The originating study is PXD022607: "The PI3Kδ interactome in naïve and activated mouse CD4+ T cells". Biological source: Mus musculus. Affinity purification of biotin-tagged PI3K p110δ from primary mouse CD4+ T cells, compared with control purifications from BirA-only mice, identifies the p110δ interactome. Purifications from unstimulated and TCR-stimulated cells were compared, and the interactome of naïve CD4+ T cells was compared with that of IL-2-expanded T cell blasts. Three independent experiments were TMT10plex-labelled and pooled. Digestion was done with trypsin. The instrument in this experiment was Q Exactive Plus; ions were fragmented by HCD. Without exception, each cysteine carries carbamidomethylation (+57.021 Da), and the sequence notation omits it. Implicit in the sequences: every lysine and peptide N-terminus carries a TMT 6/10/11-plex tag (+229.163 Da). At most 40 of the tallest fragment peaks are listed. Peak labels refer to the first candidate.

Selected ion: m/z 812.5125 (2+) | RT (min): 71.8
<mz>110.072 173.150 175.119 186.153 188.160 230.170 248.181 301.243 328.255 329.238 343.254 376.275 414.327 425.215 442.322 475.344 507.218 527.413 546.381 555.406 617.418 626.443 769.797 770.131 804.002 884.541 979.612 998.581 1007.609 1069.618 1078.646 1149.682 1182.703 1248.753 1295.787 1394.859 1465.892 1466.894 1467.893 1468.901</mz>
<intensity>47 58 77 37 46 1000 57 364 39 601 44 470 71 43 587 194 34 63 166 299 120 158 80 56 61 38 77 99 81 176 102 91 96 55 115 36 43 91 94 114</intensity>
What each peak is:
mz,ion
376.28,y1 +K
475.34,y2 +V
546.38,y3 +A
617.42,y4 +A
884.54,y7 +N(-nh3)GI
998.58,y8 +N
1069.62,y9 +A
1182.70,y10 +I
1295.79,y11 +L
329.24,b1 +V
442.32,b2 +L
555.41,b3 +I
626.44,b4 +A
1007.61,b8
1078.65,b9 +A
1149.68,b10 +A
1248.75,b11 +V
301.24,a1
414.33,a2
527.41,a3
979.61,a8
804.00,precursor-17^2+
230.17,cleaved tag
Peptide: VLIANN(-nh3)GIAAVK, 0.50; or VLIAN(-nh3)NGIAAVK, 0.25; or something else, 0.25
Positional isomers that this scan does not fully resolve.